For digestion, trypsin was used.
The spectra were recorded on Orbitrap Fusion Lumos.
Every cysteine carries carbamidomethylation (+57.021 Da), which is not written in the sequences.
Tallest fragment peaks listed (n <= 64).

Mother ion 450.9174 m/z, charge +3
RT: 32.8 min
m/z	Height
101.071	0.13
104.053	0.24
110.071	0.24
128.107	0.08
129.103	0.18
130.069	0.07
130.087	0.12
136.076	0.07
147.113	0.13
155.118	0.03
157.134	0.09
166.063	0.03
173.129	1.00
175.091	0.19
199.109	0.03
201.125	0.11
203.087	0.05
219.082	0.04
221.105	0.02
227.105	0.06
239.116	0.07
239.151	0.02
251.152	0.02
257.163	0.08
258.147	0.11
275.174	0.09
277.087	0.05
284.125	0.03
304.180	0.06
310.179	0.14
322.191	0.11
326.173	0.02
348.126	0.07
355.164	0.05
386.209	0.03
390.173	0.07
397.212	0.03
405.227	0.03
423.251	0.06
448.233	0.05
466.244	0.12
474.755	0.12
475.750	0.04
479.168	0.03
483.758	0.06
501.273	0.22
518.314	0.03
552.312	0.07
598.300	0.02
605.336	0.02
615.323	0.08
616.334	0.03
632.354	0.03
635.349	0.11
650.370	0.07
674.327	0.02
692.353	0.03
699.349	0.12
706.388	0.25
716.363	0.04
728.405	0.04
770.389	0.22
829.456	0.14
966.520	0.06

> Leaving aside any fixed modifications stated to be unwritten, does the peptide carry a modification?
Nope.

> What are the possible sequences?
TVAIHTLNPEQK
Reliability: 0.99

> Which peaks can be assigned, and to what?
101.071 is Imm-Q; 110.071 is Imm-H; 129.103 is y1-H2O; 130.087 is y1-NH3; 147.113 is y1; 173.129 is a2; 199.109 is int. PE-CO; 201.125 is b2; 221.105 is int. HT-H2O; 227.105 is int. PE; 239.116 is int. HT; 251.152 is int. IH; 257.163 is y2-H2O; 258.147 is y2-NH3; 275.174 is y2; 322.191 is int. AIH; 355.164 is int. PEQ; 386.209 is y3-H2O; 466.244 is int. HTLN; 474.755 is y8-H2O^2; 483.758 is y8^2; 501.273 is y4; 598.300 is y5-NH3; 605.336 is b6-H2O; 615.323 is y5; 728.405 is y6; 829.456 is y7; 966.520 is y8

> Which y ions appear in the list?
y1, y2, y4, y5, y6, y7 and y8.

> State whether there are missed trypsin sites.
Count: 0.

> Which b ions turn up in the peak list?
b2.

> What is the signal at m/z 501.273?
At m/z 501.273: y4, corresponding to the last 4 residues (PEQK), charge 1+.